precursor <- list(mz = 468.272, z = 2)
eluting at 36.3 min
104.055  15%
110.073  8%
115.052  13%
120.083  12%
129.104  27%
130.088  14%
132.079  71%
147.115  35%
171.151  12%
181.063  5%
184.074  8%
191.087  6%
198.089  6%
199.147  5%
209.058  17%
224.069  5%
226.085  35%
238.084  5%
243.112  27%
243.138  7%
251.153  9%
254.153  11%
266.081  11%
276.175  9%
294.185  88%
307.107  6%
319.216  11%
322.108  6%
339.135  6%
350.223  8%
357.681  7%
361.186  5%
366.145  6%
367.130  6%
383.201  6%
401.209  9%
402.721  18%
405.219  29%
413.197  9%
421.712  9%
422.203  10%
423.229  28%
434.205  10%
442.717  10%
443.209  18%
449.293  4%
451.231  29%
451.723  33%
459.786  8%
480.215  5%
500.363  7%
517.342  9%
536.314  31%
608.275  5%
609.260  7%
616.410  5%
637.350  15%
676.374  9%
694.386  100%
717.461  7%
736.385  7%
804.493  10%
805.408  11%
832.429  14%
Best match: MSTVAVTVK (very likely)
Explained intensity: 13%
Backbone bonds with an ion: 5 of 8
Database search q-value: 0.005
Protein match: Small ribosomal subunit protein uS11 (rpsK, A0AB35G0P9)
Location: 78-86
Taxon: Leuconostoc gelidum
Observed mass: 934.529 Da
Cleavage: one end was not made by the enzyme
Order not fixed by the main ion series: A5-V8
Annotated peaks:
147.115,y1
129.104,y1-H2O
104.055,imm. M
130.088,y1-NH3
804.493,y8
517.342,y5
717.461,y7
191.087,a2
616.410,y6

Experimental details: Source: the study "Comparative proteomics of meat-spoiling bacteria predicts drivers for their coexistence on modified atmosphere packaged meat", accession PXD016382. Sample details: material: bacterial cells; medium: meat simulation medium; time: exponential growth phase. Cleaved with trypsin. Run on Q Exactive HF-X, fragmented with HCD.